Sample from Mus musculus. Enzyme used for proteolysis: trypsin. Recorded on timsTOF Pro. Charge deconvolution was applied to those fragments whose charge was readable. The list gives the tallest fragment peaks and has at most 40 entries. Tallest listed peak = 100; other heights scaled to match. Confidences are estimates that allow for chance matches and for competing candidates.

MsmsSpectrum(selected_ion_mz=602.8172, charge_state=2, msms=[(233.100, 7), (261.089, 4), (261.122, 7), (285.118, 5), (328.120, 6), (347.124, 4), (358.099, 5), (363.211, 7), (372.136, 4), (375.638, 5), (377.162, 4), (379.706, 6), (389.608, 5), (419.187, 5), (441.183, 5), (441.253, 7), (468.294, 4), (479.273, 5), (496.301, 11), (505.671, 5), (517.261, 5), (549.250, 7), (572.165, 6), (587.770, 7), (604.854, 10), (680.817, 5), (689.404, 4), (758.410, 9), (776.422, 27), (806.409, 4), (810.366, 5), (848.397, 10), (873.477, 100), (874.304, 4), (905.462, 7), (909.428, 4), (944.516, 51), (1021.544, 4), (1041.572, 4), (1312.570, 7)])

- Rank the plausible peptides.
  YPAPSLQSSVR, firm

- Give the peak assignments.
  873.477 is y8 | 944.516 is y9 | 776.422 is y7 | 758.410 is y7-H2O | 261.122 is b2 | 379.706 is y7-H2O 2+ | 1041.572 is y10 | 689.404 is y6

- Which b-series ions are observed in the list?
  b2.